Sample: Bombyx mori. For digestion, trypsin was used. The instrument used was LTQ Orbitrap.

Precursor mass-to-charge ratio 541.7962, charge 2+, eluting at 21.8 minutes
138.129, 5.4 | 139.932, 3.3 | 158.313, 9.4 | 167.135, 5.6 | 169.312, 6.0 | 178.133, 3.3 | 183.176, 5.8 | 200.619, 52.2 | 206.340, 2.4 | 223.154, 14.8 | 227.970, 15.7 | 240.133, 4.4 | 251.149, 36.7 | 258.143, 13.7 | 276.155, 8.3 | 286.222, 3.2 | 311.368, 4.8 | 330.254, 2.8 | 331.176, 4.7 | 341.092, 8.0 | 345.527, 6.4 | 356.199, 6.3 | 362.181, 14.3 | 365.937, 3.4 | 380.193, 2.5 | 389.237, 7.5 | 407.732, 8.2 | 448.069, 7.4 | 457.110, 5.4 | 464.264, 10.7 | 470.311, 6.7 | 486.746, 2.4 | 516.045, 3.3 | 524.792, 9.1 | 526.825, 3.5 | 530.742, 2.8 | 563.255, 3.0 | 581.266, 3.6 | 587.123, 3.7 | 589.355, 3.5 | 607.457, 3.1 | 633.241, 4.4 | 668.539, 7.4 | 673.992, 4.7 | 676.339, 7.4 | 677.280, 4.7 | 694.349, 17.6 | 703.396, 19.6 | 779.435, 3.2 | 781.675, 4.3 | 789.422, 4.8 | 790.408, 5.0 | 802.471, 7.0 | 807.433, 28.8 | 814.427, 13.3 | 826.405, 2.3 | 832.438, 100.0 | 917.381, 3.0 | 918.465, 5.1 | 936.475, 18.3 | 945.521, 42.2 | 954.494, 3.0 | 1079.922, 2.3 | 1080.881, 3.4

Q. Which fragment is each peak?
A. y2 at 276.155 | y3 at 389.237 | y5 at 589.355 | y6 at 703.396 | y7 at 832.438 | y8 at 945.521 | b2 at 251.149 | b3 at 380.193 | b5 at 581.266 | b6 at 694.349 | b7 at 807.433 | b8 at 936.475 | y2-H2O at 258.143 | y7-H2O at 814.427 | y8-H2O(2+) at 464.264 | b3-H2O at 362.181 | b5-H2O at 563.255 | b6-H2O at 676.339 | b7-H2O at 789.422 | b7-NH3 at 790.408 | b8-H2O at 918.465 | a2 at 223.154 | a7 at 779.435

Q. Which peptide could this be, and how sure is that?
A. HLENSLIEK
Confidence: high

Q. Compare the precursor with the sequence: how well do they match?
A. The expected m/z is 541.7957, making the error +1.0 ppm.

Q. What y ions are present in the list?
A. y2, y3, y5, y6, y7 and y8.